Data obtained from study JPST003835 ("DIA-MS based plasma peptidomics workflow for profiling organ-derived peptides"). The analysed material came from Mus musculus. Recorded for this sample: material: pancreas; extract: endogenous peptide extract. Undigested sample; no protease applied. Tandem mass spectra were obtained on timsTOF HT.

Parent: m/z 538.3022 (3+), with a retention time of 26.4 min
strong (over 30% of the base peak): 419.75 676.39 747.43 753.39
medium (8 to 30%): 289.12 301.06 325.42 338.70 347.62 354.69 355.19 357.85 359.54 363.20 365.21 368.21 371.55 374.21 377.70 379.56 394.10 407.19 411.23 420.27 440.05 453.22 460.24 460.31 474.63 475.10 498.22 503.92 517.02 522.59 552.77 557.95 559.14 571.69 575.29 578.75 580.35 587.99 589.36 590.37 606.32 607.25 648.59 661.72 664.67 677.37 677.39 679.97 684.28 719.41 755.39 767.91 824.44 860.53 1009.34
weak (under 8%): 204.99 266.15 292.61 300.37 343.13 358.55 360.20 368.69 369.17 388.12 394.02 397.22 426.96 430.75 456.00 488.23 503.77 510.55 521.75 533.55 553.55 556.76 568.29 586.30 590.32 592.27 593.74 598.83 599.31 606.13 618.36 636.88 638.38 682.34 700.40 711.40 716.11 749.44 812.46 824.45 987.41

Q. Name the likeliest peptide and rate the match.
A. {"KKYDAFLASESLIK": "99%"}

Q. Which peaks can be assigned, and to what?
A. y6++ = 338.70, y7-H2O++ = 365.21, b6-NH3++ = 368.69, y7++ = 374.21, b3+ = 420.27, y8++ = 430.75, y4+ = 460.31, b9-H2O++ = 503.77, b10-H2O++ = 568.29, y5+ = 589.36, b5+ = 606.32, y6+ = 676.39, b12++ = 677.37, y7+ = 747.43, b6+ = 753.39

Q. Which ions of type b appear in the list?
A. b3, b5, b6 and b12.

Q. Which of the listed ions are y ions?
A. y4, y5, y6, y7 and y8.

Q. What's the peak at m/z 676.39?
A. The peak at m/z 676.39 is the ion y6+, which here means the last 6 residues (SESLIK), charge 1+.

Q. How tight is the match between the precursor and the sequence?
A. The deviation from the calculated m/z of 538.3030 is -1.5 ppm.